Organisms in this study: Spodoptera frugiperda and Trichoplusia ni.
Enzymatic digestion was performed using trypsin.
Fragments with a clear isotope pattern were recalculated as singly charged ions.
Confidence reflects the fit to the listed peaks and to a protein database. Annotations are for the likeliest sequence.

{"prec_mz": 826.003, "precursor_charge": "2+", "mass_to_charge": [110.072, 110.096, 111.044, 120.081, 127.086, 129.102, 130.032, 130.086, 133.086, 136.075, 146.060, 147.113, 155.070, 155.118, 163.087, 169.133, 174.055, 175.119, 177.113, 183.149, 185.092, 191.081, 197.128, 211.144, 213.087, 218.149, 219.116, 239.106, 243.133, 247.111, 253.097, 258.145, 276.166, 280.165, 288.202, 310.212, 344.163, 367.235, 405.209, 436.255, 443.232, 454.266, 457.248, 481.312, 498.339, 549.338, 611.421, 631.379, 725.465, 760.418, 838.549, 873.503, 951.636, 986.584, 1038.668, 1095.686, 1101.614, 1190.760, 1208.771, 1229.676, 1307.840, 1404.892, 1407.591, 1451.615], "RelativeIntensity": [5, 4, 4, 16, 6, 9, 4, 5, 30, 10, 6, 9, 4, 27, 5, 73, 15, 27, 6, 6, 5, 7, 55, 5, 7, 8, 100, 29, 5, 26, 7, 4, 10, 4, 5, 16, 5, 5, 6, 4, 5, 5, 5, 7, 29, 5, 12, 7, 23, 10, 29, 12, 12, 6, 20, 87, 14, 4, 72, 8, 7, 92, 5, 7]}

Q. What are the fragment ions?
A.
175.12: y1 +R
288.20: y2 +I
498.34: y4 +PI
611.42: y5 +L
725.47: y6 +N
838.55: y7 +L
951.64: y8 +L
1038.67: y9 +S
1095.69: y10 +G
1208.77: y11 +L
1307.84: y12 +V
1404.89: y13 +P
247.11: b2 +M[Oxidation]V
344.16: b3 +P
443.23: b4 +V
481.31: y4-NH3
1190.76: y11-H2O
280.17: b3-CH4SO
549.34: b6-CH4SO
219.12: a2
169.13: internal VP-CO
183.15: internal LP-CO
197.13: internal VP
211.14: internal LP
258.15: internal LGS
310.21: internal PVL
367.24: internal PVLG
454.27: internal PVLGS

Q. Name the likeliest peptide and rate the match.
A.
* M[Oxidation]VPVLGSLLNLPIIR - 99%

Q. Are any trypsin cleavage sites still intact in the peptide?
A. No.